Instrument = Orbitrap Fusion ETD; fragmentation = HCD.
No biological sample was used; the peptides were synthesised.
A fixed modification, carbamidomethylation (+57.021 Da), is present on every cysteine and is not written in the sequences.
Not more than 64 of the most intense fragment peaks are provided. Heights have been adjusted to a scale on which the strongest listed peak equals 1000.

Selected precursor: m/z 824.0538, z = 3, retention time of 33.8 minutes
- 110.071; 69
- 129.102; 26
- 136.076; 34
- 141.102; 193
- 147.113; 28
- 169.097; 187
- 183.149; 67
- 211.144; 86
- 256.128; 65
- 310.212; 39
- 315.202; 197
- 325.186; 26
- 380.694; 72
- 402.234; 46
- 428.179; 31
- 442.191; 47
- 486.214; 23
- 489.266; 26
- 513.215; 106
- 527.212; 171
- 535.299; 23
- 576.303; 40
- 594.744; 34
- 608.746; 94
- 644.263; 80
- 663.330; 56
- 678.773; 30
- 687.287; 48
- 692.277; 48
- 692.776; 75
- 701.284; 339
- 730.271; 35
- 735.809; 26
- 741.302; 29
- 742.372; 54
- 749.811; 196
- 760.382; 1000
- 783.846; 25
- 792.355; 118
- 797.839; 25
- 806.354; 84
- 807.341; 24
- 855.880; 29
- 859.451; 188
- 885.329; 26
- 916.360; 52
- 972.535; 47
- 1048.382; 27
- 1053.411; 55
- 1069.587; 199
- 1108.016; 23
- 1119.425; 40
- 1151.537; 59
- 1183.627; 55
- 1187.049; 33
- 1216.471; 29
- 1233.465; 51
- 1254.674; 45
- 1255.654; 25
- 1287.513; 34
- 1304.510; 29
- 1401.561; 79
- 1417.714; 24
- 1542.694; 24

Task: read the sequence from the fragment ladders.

The neutral mass of the precursor (m/z 824.0538, 3+) is 2469.140 Da.

y series, read from the C-terminus, starting from water plus a proton (19.018):
y1 147.113: +128.095 = K
y3 315.202: +168.089 = possibly A + P (order not shown)
y4 402.234: +87.032 = S
y5 489.266: +87.032 = S
y6 576.303: +87.037 = S
y7 663.330: +87.027 = S
y8 760.382: +97.052 = P
y9 859.451: +99.069 = V
y10 972.535: +113.084 = L/I
y11 1069.587: +97.052 = P
y12 1183.627: +114.040 = N
y13 1254.674: +71.047 = A
The gap from the last y ion to the whole peptide (MH+) is 1215.47, which corresponds to a gap, left open

b series from the N-terminal end, starting value H+ (1.007):
b2 169.097: +168.090 = possibly A + P (order not shown)
b3 256.128: +87.031 = S
b 442.191: +186.063 = possibly W, or A + D, or E + G (order not shown)
b 916.360: +474.169 = a gap, left open
b 1053.411: +137.051 = H
b 1216.471: +163.060 = Y
b 1287.513: +71.042 = A
b 1401.561: +114.048 = N

Result: [168.090]S[186.063][474.169]HYANPLVPSSSS[168.089]K, incomplete where a mass is shown. I and L are not distinguished.

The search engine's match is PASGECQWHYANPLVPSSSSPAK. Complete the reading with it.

168.090 Da is PA, whose residues add up to 168.090.
186.063 Da is GE, whose residues add up to 186.064.
474.169 Da is C[Carbamidomethyl]QW, whose residues add up to 474.169.
168.089 Da is PA, whose residues add up to 168.090.
The whole peptide comes to 2469.138 Da, against 2469.140 measured.

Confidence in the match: confident
Explained peaks: 110.071 [immonium H], 129.102 [y1-H2O], 136.076 [immonium Y], 141.102 [a2], 147.113 [y1], 169.097 [b2], 183.149 [internal-PL-CO], 211.144 [internal-PL], 256.128 [b3], 310.212 [internal-PLV], 315.202 [y3], 325.186 [internal-NPL], 380.694 [y8++], 402.234 [y4], 442.191 [b5], 486.214 [internal-HYAN], 489.266 [y5], 527.212 [b9++], 535.299 [y11++], 576.303 [y6], 608.746 [b10++], 644.263 [b11++], 663.330 [y7], 692.277 [b12-H2O++], 692.776 [b12-NH3++], 701.284 [b12++], 741.302 [b13-NH3++], 742.372 [y8-H2O], 749.811 [b13++], 760.382 [y8], 797.839 [b14-NH3++], 806.354 [b14++], 855.880 [b15++], 859.451 [y9], 916.360 [b8], 972.535 [y10], 1053.411 [b9], 1069.587 [y11], 1108.016 [y20++], 1151.537 [y21++], 1183.627 [y12], 1187.049 [y22++], 1216.471 [b10], 1254.674 [y13], 1287.513 [b11], 1401.561 [b12]